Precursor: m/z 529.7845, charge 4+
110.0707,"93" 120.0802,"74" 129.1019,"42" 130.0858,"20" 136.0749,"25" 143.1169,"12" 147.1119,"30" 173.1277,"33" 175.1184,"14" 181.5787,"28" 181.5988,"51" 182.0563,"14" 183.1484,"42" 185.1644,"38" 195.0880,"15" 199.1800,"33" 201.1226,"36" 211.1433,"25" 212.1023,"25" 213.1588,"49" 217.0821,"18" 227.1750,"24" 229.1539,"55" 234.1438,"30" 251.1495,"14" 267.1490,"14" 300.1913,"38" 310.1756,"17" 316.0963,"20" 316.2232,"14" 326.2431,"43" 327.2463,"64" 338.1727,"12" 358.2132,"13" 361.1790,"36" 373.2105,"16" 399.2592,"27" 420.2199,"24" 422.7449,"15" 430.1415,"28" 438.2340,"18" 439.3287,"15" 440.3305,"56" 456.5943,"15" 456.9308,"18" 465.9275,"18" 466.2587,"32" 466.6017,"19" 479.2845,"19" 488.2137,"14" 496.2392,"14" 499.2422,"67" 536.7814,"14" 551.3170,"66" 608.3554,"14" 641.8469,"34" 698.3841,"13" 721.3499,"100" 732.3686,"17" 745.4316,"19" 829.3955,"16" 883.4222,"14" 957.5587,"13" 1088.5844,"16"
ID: PLFLHHVIMHGIPNFESK, probability 99%
Molecular formula: C100H150N26O23S; Calculated monoisotopic mass: 2115.1088 Da; Error: +0.1 ppm; Observed mass: 2115.109 Da
Assignments: 147.1119 is y1, 234.1438 is y2, 721.3499 is y6, 361.1790 is y6^2+, 211.1433 is b2, 358.2132 is b3, 608.3554 is b5, 373.2105 is b6^2+, 422.7449 is b7^2+, 957.5587 is b8, 479.2845 is b8^2+, 641.8469 is b11^2+, 698.3841 is b12^2+, 465.9275 is b12^3+, 129.1019 is y1-H2O, 130.0858 is y1-NH3, 183.1484 is a2, 488.2137 is PNFE internal, 110.0707 is Imm-H, 120.0802 is Imm-F

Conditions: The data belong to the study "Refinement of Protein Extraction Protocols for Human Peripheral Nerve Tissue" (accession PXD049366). The biological material was derived from Homo sapiens. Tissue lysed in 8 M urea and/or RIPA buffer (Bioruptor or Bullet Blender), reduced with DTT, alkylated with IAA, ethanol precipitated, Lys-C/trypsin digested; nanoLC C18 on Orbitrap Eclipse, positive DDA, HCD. Experimental condition: material: sural nerve tissue, fresh frozen; extract: RIPA buffer then 8 M urea, Bullet Blender; dose: 10000 µg tissue. The proteins were cleaved with trypsin. Instrument: Orbitrap Eclipse (fragmentation by HCD).